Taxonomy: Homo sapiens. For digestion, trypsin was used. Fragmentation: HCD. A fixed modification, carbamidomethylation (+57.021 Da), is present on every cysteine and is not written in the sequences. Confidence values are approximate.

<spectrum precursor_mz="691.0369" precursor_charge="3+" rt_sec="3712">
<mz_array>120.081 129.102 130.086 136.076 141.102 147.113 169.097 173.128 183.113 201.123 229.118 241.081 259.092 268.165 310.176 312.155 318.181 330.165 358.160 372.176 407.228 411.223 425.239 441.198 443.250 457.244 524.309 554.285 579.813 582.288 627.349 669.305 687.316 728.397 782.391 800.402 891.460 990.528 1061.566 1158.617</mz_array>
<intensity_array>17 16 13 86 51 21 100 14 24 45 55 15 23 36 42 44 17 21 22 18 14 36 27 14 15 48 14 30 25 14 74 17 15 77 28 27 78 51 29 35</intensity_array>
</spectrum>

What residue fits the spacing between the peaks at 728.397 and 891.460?
The gap amounts to 163.063; the matching residue is tyrosine (Y) at residue mass 163.063.

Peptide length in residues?
18 amino acid residues.

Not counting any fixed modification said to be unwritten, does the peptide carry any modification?
Nope.

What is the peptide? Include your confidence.
IDLTVEELPAVYTGLFYK (98%)

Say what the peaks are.
120.08 = Imm-F; 129.10 = y1-H2O; 130.09 = y1-NH3; 136.08 = Imm-Y; 141.10 = PA-CO internal; 147.11 = y1; 169.10 = PA internal; 201.12 = a2; 229.12 = b2; 241.08 = EE-H2O internal; 259.09 = EE internal; 268.17 = PAV internal; 310.18 = y2; 312.16 = DLT-H2O internal; 318.18 = GLF internal; 330.17 = DLT internal; 358.16 = VEE internal; 372.18 = EEL internal; 411.22 = ELPA internal; 425.24 = b4-H2O; 443.25 = b4; 457.24 = y3; 524.31 = b5-H2O; 579.81 = y10 2+; 627.35 = y5; 728.40 = y6; 782.39 = b7-H2O; 800.40 = b7; 891.46 = y7; 990.53 = y8; 1061.57 = y9; 1158.62 = y10